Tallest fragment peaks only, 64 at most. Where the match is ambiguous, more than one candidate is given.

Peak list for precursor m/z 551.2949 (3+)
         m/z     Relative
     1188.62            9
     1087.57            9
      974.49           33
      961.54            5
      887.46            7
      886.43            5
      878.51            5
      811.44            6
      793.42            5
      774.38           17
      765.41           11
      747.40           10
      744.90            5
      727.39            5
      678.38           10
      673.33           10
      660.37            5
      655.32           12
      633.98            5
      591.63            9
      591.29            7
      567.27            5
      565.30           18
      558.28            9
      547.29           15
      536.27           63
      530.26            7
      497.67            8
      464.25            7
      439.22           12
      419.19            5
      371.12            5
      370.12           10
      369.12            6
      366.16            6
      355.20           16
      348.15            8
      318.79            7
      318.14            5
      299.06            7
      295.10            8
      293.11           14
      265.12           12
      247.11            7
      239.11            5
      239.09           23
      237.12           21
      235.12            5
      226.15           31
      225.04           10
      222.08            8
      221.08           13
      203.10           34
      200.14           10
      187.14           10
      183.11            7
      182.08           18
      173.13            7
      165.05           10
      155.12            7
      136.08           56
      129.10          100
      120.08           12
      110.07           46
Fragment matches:
110.07  imm. H
136.08  imm. Y
182.08  y1+
183.11  b2-NH3+
200.14  b2+
226.15  PK internal
235.12  HP internal
237.12  TY-CO internal
239.11  TH internal
247.11  TY-H2O internal
265.12  TY internal
293.11  y2-H2O+
348.15  TYT-H2O internal
355.20  PKE internal
366.16  TYT internal
464.25  b4+
536.27  y4+
547.29  b5-H2O+
565.30  b5+
655.32  y5-H2O+
660.37  b6-H2O+
673.33  y5+
678.38  b6+
727.39  b13-NH3++
747.40  b7-H2O+
765.41  b7+
774.38  y6+
887.46  y7+
961.54  b9-H2O+
974.49  y8+
1087.57  y9+
1188.62  y10+
Sequences that fit:
1) KATYTISITHPKEY (secure, 99%)
Modifications: none
Formula: C76H118N18O23
Calculated mass: 1650.8617 Da
Precursor mass error: +0.7 ppm
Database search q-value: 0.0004
Source protein: Glutamyl aminopeptidase (ENPEP, Q07075)
Location: 240-253
Residues whose order the peaks leave open: K1-A2, T3-Y4, P11-E13

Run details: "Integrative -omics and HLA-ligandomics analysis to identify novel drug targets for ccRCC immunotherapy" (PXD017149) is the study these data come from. The analysed material came from Homo sapiens. Recorded for this sample: material: tumor tissue; clinical group: clear cell renal cell carcinoma; extract: HLA class II peptides (Tü39 and L243 immunoprecipitation). There was no protease digestion in this experiment. MS/MS on LTQ Orbitrap, fragmentation by HCD.